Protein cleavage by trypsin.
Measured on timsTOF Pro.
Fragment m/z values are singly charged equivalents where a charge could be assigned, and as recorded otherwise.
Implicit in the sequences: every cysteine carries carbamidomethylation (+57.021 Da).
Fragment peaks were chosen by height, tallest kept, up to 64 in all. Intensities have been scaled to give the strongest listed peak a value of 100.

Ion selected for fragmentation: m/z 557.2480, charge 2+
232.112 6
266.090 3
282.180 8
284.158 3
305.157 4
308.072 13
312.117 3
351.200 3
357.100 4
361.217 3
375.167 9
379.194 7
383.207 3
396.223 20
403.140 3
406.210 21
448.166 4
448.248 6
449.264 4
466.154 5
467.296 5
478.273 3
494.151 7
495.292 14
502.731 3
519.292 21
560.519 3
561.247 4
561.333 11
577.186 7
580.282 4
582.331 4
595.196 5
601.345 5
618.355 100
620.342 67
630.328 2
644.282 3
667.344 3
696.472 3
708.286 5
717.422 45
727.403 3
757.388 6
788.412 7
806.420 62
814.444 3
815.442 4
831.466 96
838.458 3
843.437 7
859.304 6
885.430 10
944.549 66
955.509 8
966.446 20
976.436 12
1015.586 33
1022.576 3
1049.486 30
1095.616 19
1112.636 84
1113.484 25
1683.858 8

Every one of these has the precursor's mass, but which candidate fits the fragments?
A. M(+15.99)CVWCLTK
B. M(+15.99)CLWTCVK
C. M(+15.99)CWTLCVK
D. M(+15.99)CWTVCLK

The answer is C. Matching the b and y ions to the spectrum gives 3 for A, 5 for B, 9 for C and 7 for D.

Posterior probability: 0.99
Assignments:
b2	308.072
TLC internal	375.167
y3	406.210
CWT internal	448.166
a3	466.154
b3	494.151
y4	519.292
CWTL internal	561.247
b4-H2O	577.186
b4	595.196
y5	620.342
b5-CH4SO	644.282
b5	708.286
y6-H2O	788.412
y6	806.420
y7	966.446
p	1113.484